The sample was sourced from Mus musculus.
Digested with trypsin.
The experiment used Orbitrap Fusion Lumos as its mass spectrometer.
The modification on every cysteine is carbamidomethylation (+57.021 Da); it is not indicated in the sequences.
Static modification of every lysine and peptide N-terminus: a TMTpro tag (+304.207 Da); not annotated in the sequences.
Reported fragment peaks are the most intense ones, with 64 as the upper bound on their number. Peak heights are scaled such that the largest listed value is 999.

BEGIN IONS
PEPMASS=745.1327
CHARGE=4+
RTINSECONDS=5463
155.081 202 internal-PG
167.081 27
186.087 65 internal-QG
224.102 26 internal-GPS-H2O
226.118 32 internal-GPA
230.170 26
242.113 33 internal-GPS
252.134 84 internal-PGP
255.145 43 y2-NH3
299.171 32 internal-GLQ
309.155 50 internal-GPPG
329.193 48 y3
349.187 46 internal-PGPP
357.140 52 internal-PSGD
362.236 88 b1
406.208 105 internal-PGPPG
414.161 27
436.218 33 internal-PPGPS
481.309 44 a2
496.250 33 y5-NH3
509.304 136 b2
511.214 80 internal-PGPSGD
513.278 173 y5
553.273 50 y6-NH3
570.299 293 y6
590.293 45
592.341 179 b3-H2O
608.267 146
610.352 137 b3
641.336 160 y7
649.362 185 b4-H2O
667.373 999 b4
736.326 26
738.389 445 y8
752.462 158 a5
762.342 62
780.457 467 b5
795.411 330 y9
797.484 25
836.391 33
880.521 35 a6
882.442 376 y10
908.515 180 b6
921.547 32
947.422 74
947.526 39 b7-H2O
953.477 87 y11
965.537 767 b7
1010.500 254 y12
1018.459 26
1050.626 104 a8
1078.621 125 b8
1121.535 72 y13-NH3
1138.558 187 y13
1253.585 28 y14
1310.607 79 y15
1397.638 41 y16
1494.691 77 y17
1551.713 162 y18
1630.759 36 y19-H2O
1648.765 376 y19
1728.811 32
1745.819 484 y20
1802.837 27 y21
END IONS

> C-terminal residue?
Arginine, R.

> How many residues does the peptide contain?
A total of 30 residues.

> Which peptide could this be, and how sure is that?
GFTGLQGLPGPPGPSGDQGASGPAGPSGPR
Est. probability: 99%

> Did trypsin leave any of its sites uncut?
Missed sites: 0.

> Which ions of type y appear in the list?
y3, y5, y6, y7, y8, y9, y10, y11, y12, y13, y14, y15, y16, y17, y18, y19, y20 and y21.